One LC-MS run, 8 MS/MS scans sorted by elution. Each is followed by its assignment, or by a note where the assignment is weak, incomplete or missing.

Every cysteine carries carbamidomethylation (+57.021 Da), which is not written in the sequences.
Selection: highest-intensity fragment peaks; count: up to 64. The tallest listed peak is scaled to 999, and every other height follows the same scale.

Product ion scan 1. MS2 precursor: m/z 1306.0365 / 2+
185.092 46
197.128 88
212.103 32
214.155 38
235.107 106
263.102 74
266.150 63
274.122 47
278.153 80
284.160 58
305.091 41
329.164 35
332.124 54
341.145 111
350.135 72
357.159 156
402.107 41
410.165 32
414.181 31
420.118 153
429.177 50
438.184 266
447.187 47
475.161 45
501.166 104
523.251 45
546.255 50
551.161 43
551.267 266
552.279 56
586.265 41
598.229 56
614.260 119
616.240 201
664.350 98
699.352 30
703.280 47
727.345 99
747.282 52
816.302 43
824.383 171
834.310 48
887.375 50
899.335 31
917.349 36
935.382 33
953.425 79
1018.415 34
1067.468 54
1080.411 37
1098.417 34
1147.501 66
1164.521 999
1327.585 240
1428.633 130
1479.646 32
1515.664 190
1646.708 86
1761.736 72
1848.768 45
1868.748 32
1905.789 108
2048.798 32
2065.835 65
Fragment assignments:
| m/z | ion |
|---|---|
| 278.153 | y(2)+ |
| 438.184 | y(3)+ |
| 551.267 | y(4)+ |
| 664.350 | y(5)+ |
| 824.383 | y(6)+ |
| 953.425 | y(7)+ |
| 1067.468 | y(8)+ |
| 1164.521 | y(9)+ |
| 1327.585 | y(10)+ |
| 1428.633 | y(11)+ |
| 1515.664 | y(12)+ |
| 1646.708 | y(13)+ |
| 1761.736 | y(14)+ |
| 1848.768 | y(15)+ |
| 1905.789 | y(16)+ |
| 263.102 | b(2)+ |
| 350.135 | b(3)+ |
| 447.187 | b(4)+ |
| 546.255 | b(5)+ |
| 1147.501 | y(9)-NH3+ |
| 2048.798 | y(17)-NH3+ |
| 332.124 | b(3)-H2O+ |
| 429.177 | b(4)-H2O+ |
| 235.107 | a(2)+ |
| 185.092 | internal SP |
| 197.128 | internal PV |
| 212.103 | internal PN |
| 266.150 | internal SPV-H2O |
| 274.122 | internal CI |
| 284.160 | internal SPV |
| 305.091 | internal CGS |
| 341.145 | internal PNE |
| 357.159 | internal PVC |
| 414.181 | internal PVCG |
| 420.118 | internal CGSD |
| 614.260 | internal PNECI |
| 616.240 | internal PVCGSD |
| 727.345 | internal PNECIL |
Top candidate: DFSPVCGSDMSTYPNECILCMK
Certainty: confident
Calculated mass: 2610.0569 Da

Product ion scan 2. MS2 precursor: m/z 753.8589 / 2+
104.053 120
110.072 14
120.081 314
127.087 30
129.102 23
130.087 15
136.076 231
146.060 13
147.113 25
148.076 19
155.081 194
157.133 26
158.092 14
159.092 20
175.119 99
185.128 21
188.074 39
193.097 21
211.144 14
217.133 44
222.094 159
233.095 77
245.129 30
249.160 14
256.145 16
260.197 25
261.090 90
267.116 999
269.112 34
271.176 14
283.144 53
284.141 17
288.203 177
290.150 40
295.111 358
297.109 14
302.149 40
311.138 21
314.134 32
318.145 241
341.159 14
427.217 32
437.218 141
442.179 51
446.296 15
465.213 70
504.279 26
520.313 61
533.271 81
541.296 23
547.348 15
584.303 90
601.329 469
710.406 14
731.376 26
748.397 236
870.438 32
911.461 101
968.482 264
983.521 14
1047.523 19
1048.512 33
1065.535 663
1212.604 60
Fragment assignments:
| m/z | ion |
|---|---|
| 175.119 | y(1)+ |
| 288.203 | y(2)+ |
| 504.279 | y(4)+ |
| 601.329 | y(5)+ |
| 748.397 | y(6)+ |
| 911.461 | y(7)+ |
| 968.482 | y(8)+ |
| 1065.535 | y(9)+ |
| 533.271 | y(9)++ |
| 1212.604 | y(10)+ |
| 295.111 | b(2)+ |
| 442.179 | b(3)+ |
| 158.092 | y(1)-NH3+ |
| 271.176 | y(2)-NH3+ |
| 584.303 | y(5)-NH3+ |
| 731.376 | y(6)-NH3+ |
| 1047.523 | y(9)-H2O+ |
| 1048.512 | y(9)-NH3+ |
| 267.116 | a(2)+ |
| 127.087 | internal PG-CO |
| 155.081 | internal PG |
| 217.133 | internal FP-CO |
| 245.129 | internal FP |
| 283.144 | internal YF-CO |
| 302.149 | internal FPG |
| 311.138 | internal YF |
| 314.134 | internal PSE |
| 318.145 | internal PGY |
| 427.217 | internal PSEL |
| 465.213 | internal YFPG |
| 104.053 | imm(M) |
| 120.081 | imm(F) |
| 136.076 | imm(Y) |
Top candidate: MYFPGYFPSELR
Certainty: confident
Calculated mass: 1505.7013 Da
Likely also present: MEFDICYTSVLK (2+, m/z 753.36): y(1)+ 147.113, y(2)+ 260.197, b(2)+ 261.090, y(4)+ 446.296, y(5)+ 547.348, y(6)+ 710.406, y(7)+ 870.438, y(8)+ 983.521

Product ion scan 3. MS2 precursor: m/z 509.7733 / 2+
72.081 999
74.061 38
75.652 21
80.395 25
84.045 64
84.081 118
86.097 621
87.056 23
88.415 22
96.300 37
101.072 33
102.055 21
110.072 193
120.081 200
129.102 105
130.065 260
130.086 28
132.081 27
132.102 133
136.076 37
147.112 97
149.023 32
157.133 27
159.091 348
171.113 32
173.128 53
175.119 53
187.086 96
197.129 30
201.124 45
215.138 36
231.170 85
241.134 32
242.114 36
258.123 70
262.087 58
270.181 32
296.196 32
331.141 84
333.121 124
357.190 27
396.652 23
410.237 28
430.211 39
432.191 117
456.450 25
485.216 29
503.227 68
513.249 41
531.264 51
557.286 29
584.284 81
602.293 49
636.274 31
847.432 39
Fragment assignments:
| m/z | ion |
|---|---|
| 132.102 | y(1)+ |
| 231.170 | y(2)+ |
| 262.087 | b(2)+ |
| 333.121 | b(3)+ |
| 432.191 | b(4)+ |
| 531.264 | b(5)+ |
| 602.293 | b(6)+ |
| 513.249 | b(5)-H2O+ |
| 584.284 | b(6)-H2O+ |
| 74.061 | a(1)+ |
| 171.113 | internal AV |
| 258.123 | internal AW |
| 270.181 | internal AVV |
| 331.141 | internal CAV |
| 357.190 | internal VAW |
| 430.211 | internal CAVV |
| 72.081 | imm(V) |
| 86.097 | imm(L/I) |
| 159.091 | imm(W) |
Top candidate: TCAVVAWVL
Certainty: confident
Calculated mass: 1017.5317 Da

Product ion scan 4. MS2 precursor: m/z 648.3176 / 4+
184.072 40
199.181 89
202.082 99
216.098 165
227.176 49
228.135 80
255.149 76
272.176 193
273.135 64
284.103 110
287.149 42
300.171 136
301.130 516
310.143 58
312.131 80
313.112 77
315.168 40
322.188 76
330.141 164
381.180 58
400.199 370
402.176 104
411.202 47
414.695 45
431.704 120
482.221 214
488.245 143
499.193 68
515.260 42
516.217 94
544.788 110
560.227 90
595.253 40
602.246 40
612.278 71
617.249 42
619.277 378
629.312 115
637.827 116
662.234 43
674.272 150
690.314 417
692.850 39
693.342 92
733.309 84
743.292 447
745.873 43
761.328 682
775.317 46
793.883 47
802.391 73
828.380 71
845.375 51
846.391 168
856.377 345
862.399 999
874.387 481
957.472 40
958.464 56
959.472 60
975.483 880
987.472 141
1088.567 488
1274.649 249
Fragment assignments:
| m/z | ion |
|---|---|
| 322.188 | y(2)+ |
| 482.221 | y(3)+ |
| 619.277 | y(4)+ |
| 310.143 | y(4)++ |
| 690.314 | y(5)+ |
| 381.180 | y(6)++ |
| 862.399 | y(7)+ |
| 431.704 | y(7)++ |
| 975.483 | y(8)+ |
| 488.245 | y(8)++ |
| 1088.567 | y(9)+ |
| 544.788 | y(9)++ |
| 1274.649 | y(10)+ |
| 637.827 | y(10)++ |
| 802.391 | y(13)++ |
| 301.130 | b(2)+ |
| 400.199 | b(3)+ |
| 560.227 | b(4)+ |
| 617.249 | b(5)+ |
| 674.272 | b(6)+ |
| 874.387 | b(8)+ |
| 987.472 | b(9)+ |
| 602.246 | y(4)-NH3+ |
| 845.375 | y(7)-NH3+ |
| 957.472 | y(8)-H2O+ |
| 958.464 | y(8)-NH3+ |
| 629.312 | y(10)-NH3++ |
| 692.850 | y(11)-H2O++ |
| 693.342 | y(11)-NH3++ |
| 793.883 | y(13)-NH3++ |
| 743.292 | b(7)-H2O+ |
| 856.377 | b(8)-H2O+ |
| 273.135 | a(2)+ |
| 846.391 | a(8)+ |
| 959.472 | a(9)+ |
| 184.072 | internal NS-H2O |
| 199.181 | internal LL-CO |
| 202.082 | internal NS |
| 216.098 | internal SQ |
| 227.176 | internal LL |
| 228.135 | internal LN |
| 272.176 | internal WL-CO |
| 300.171 | internal WL |
| 312.131 | internal NSQ-H2O |
| 315.168 | internal LNS |
| 330.141 | internal NSQ |
| 402.176 | internal SQW |
| 515.260 | internal SQWL |
| 516.217 | internal NSQW |
Top candidate: YHVCGGSLLNSQWLLTAAHCFR
Certainty: confident
Calculated mass: 2589.2369 Da

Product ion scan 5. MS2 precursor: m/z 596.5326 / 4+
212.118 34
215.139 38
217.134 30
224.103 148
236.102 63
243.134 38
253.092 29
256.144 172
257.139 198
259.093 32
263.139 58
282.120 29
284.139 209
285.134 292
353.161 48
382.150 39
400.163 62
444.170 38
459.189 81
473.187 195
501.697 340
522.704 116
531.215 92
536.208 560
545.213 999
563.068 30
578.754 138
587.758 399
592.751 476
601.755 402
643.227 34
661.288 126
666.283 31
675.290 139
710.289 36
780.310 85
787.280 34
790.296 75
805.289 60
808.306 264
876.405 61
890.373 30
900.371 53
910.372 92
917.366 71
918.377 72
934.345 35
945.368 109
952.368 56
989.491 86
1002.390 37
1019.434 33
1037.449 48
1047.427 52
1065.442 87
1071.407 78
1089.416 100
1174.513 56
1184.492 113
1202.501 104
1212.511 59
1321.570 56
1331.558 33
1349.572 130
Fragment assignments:
| m/z | ion |
|---|---|
| 876.405 | y(7)+ |
| 989.491 | y(8)+ |
| 710.289 | b(6)+ |
| 910.372 | b(8)+ |
Top candidate: GWHDVDAEIEEILEEDRAEK
Certainty: possible

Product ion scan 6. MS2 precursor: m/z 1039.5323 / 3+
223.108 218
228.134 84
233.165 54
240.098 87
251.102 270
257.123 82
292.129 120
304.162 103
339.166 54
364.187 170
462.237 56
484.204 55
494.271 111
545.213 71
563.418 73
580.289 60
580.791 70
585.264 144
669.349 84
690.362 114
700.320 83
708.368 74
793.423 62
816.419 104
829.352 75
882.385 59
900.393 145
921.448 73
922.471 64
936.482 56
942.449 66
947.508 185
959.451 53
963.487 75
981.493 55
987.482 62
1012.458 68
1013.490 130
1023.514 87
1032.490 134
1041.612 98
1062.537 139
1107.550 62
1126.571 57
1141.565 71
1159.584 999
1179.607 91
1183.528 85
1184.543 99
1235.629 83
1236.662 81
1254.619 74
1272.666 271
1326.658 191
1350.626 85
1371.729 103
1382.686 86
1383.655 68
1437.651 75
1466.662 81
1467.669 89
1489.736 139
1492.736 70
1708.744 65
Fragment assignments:
| m/z | ion |
|---|---|
| 690.362 | y(6)+ |
| 947.508 | y(9)+ |
| 1062.537 | y(10)+ |
| 1159.584 | y(11)+ |
| 580.289 | y(11)++ |
| 1272.666 | y(12)+ |
| 1371.729 | y(13)+ |
| 251.102 | b(2)+ |
| 364.187 | b(3)+ |
| 922.471 | b(8)+ |
| 1179.607 | b(11)+ |
| 1326.658 | b(12)+ |
| 1489.736 | b(13)+ |
| 1141.565 | y(11)-H2O+ |
| 223.108 | a(2)+ |
| 228.134 | internal QV |
| 257.123 | internal QQ |
| 292.129 | internal YQ |
| 462.237 | internal FGEK |
| 580.791 | y(11)++ isotope |
Top candidate: SYLFGEKPSGLFYQQVLPDGSLTEEALK
Certainty: probable
Calculated mass: 3115.5754 Da

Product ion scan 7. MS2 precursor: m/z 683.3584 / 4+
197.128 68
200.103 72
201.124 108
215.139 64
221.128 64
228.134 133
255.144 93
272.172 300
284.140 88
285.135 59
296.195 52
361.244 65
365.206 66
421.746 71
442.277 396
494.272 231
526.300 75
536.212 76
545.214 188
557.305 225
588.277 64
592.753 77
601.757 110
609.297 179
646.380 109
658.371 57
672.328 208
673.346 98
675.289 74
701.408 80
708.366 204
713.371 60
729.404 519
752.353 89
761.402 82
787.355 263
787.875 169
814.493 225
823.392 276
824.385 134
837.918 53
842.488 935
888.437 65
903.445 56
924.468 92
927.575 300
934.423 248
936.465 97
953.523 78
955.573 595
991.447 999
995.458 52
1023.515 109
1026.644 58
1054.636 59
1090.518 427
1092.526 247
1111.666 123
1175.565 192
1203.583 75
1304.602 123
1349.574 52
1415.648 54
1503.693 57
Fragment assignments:
| m/z | ion |
|---|---|
| 361.244 | y(3)+ |
| 646.380 | y(6)+ |
| 761.402 | y(7)+ |
| 924.468 | y(8)+ |
| 1175.565 | y(11)+ |
| 588.277 | y(11)++ |
| 1304.602 | y(12)+ |
| 1503.693 | y(14)+ |
| 752.353 | y(14)++ |
| 787.875 | y(15)++ |
| 228.134 | b(2)+ |
| 526.300 | b(5)+ |
| 1415.648 | y(13)-NH3+ |
| 713.371 | b(7)-NH3+ |
Top candidate: VQGQLFGILTVAAQEGGHYDGVETIK
Certainty: probable
Calculated mass: 2729.4024 Da
Likely also present: RPFGISALIVGFDDDGIPR (3+, m/z 682.37): y(2)+ 272.172, y(4)+ 442.277, y(5)+ 557.305, y(6)+ 672.328, b(7)+ 729.404, y(7)+ 787.355, b(8)+ 842.488, y(8)+ 934.423, b(9)+ 955.573, y(9)+ 991.447, b(10)+ 1054.636, y(10)+ 1090.518, b(11)+ 1111.666

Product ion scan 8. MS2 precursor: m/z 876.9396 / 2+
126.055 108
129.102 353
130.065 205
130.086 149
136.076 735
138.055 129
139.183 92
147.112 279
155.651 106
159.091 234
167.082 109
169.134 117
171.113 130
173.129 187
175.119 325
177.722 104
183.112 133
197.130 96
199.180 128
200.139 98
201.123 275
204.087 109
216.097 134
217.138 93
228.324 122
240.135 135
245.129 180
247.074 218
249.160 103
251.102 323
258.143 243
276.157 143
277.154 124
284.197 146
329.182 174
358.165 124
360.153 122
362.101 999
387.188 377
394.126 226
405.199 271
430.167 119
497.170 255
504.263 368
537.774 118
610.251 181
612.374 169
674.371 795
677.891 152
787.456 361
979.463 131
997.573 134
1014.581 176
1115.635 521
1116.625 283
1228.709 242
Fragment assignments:
| m/z | ion |
|---|---|
| 147.112 | y(1)+ |
| 276.157 | y(2)+ |
| 405.199 | y(3)+ |
| 504.263 | y(4)+ |
| 674.371 | y(6)+ |
| 787.456 | y(7)+ |
| 1014.581 | y(9)+ |
| 1115.635 | y(10)+ |
| 1228.709 | y(11)+ |
| 247.074 | b(2)+ |
| 362.101 | b(3)+ |
| 129.102 | y(1)-H2O+ |
| 130.086 | y(1)-NH3+ |
| 258.143 | y(2)-H2O+ |
| 387.188 | y(3)-H2O+ |
| 171.113 | internal LG |
| 216.097 | internal TN |
| 249.160 | internal YL-CO |
| 277.154 | internal YL |
| 284.197 | internal LLG |
| 329.182 | internal LTN |
| 394.126 | internal DDY |
| 136.076 | imm(Y) |
Top candidate: MDDYLTNLLGLVEEK
Certainty: confident
Calculated mass: 1751.8652 Da

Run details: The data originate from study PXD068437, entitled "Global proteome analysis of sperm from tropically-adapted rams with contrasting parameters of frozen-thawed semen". Organism: Ovis aries. Label-free shotgun proteomics of sperm from tropically adapted hair rams classified as high or low semen freezability based on the loss of post-thaw motility. Each ram contributed two pooled sperm samples, from odd- and even-numbered collection days, each run in technical duplicate. The aim was to find proteins linked to sperm cryotolerance. Experimental condition: strain: hair sheep. Proteins were subjected to digestion with trypsin. The instrument in this experiment was Q Exactive Plus.